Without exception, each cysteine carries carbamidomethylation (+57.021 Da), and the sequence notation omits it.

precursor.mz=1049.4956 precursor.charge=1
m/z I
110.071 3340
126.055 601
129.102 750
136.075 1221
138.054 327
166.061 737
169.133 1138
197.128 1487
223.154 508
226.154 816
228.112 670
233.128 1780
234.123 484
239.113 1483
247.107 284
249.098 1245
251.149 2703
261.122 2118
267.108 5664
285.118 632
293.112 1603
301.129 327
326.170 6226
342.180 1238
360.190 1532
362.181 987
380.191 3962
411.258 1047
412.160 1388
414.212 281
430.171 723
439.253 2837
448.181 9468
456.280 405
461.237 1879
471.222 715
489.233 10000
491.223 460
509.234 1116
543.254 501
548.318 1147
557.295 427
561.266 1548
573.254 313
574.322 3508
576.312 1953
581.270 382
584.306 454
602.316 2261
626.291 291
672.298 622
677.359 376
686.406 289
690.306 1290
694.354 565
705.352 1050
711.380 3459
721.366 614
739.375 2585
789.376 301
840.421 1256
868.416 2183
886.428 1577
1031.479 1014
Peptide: YPVEIHEY - near certain, 99%
Modifications: none | Error: +1.7 ppm | Explained intensity: 86% | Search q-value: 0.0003 | Precursor neutral mass: 1048.488 Da
Labelled peaks:
ion	m/z
imm(H)	110.071
imm(Y)	136.075
int PV-CO	169.133
int PV	197.128
int IH-CO	223.154
a2+	233.128
int HE-CO	239.113
int HE-H2O	249.098
int IH	251.149
b2+	261.122
int HE	267.108
y2-H2O+	293.112
int PVE	326.170
b3+	360.190
int EIH-H2O	362.181
int EIH	380.191
y3-H2O+	430.171
int PVEI	439.253
y3+	448.181
a4+	461.237
b4-H2O+	471.222
b4+	489.233
int EIHE	509.234
y4-H2O+	543.254
y4+	561.266
a5+	574.322
int PVEIH	576.312
b5-H2O+	584.306
b5+	602.316
y5-H2O+	672.298
y5+	690.306
int PVEIHE	705.352
a6+	711.380
b6-H2O+	721.366
b6+	739.375
y6+	789.376
a7+	840.421
b7+	868.416
y7+	886.428
precursor-H2O+	1031.479

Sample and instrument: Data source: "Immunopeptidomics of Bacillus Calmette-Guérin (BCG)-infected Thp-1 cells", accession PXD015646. PMA-differentiated THP-1 cells infected with BCG-GFP; lysis, immunoprecipitation with W6/32 (HLA class I), acid elution, RP-HPLC cleanup into two pooled fractions (odd/even); nanoLC-MS/MS on Orbitrap Fusion Lumos, HCD, searched with no enzyme specificity. Conditions of this sample: organism: Homo sapiens infected with Mycobacterium bovis BCG; strain: THP-1; material: macrophage-like cells (PMA-differentiated); treatment: infection with BCG-GFP; extract: HLA class I-bound peptides (W6/32 immunoprecipitation); fraction: pooled odd HPLC fractions. The peptides were not produced by a protease digestion step. Instrument for these spectra: Orbitrap Fusion Lumos.